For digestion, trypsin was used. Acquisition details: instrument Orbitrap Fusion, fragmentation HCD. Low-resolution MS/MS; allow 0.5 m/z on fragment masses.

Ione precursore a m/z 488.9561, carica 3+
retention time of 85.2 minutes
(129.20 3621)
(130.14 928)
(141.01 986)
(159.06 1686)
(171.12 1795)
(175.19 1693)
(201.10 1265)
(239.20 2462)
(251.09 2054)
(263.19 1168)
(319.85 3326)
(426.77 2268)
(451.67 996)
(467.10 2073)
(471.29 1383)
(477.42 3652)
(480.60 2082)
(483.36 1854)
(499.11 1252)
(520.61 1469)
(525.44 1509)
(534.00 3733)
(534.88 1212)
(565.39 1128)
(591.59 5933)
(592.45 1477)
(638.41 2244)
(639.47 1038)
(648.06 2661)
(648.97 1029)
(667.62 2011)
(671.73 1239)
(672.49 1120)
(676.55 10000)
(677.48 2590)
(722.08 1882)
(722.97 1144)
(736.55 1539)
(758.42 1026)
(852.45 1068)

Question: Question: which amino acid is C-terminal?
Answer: The residue is arginine (R).

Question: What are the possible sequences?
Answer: IGLDLTVDIPRPR 99%

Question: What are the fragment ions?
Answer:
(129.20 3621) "unassigned"
(130.14 928) "unassigned"
(141.01 986) "unassigned"
(159.06 1686) "unassigned"
(171.12 1795) "b2"
(175.19 1693) "y1"
(201.10 1265) "unassigned"
(239.20 2462) "unassigned"
(251.09 2054) "unassigned"
(263.19 1168) "y4++"
(319.85 3326) "y5++"
(426.77 2268) "y7++"
(451.67 996) "unassigned"
(467.10 2073) "unassigned"
(471.29 1383) "unassigned"
(477.42 3652) "y8++"
(480.60 2082) "unassigned"
(483.36 1854) "parent-H2O+++"
(499.11 1252) "unassigned"
(520.61 1469) "unassigned"
(525.44 1509) "y4"
(534.00 3733) "y9++"
(534.88 1212) "unassigned"
(565.39 1128) "unassigned"
(591.59 5933) "y10++"
(592.45 1477) "unassigned"
(638.41 2244) "y5"
(639.47 1038) "y5 M+1"
(648.06 2661) "y11++"
(648.97 1029) "unassigned"
(667.62 2011) "unassigned"
(671.73 1239) "unassigned"
(672.49 1120) "unassigned"
(676.55 10000) "y12++"
(677.48 2590) "unassigned"
(722.08 1882) "unassigned"
(722.97 1144) "unassigned"
(736.55 1539) "unassigned"
(758.42 1026) "unassigned"
(852.45 1068) "y7"

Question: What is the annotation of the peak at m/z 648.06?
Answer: The ion y11++ gives the peak at m/z 648.06; it corresponds to the last 11 residues (LDLTVDIPRPR), charge 2+.

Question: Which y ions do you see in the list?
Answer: y1, y4, y5, y7, y8, y9, y10, y11 and y12.